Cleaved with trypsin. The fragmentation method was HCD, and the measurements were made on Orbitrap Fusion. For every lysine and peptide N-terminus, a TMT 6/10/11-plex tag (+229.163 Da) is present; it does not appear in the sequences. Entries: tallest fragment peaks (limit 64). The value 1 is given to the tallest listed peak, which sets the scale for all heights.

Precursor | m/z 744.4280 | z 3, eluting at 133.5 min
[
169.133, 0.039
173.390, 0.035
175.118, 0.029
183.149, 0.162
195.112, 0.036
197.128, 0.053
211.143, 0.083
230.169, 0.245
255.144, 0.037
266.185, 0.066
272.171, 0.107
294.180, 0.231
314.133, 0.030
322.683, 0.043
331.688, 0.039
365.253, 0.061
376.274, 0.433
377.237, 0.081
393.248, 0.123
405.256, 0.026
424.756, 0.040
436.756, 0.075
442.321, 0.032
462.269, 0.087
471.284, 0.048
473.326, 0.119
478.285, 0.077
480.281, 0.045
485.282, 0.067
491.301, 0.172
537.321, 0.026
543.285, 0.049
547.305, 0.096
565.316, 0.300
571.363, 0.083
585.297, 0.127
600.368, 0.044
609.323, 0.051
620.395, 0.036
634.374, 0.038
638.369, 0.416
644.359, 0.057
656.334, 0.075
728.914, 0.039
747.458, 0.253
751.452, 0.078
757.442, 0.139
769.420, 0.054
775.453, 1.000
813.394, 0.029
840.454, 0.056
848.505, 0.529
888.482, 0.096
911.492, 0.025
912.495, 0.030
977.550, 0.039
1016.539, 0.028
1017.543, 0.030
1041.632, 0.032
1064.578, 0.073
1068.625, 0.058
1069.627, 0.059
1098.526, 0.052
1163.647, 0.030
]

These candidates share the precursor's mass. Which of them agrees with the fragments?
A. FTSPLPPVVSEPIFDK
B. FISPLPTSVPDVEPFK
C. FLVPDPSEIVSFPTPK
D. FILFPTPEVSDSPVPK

A, namely FTSPLPPVVSEPIFDK. Matches (b and y ions) = 15 for A, 5 for B, 3 for C and 3 for D.

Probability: 0.99
Peak annotations: 376.274 (y1), 491.301 (y2), 638.369 (y3), 751.452 (y4), 848.505 (y5), 424.756 (y5(2+)), 977.550 (y6), 1064.578 (y7), 1163.647 (y8), 728.914 (y11(2+)), 377.237 (b1), 478.285 (b2), 565.316 (b3), 775.453 (b5), 1068.625 (b8), 547.305 (b3-H2O), 644.359 (b4-H2O), 757.442 (b5-H2O), 537.321 (a3), 747.458 (a5), 169.133 (internal PV-CO), 183.149 (internal PL-CO), 195.112 (internal PP), 197.128 (internal PV), 211.143 (internal PL), 294.180 (internal PPV), 314.133 (internal SEP), 393.248 (internal PPVV), 480.281 (internal PPVVS), 609.323 (internal PPVVSE), 230.169 (whole tag), 1069.627 (b8 13C)
Further peaks fit a co-eluting peptide: LVEWM[+15.9949]QSAEAALAPSEPR [z=3] - 175.118 (y1), 272.171 (y2), 442.321 (b2), 571.363 (b3), 585.297 (y5), 656.334 (y6), 769.420 (y7), 840.454 (y8), 911.492 (y9)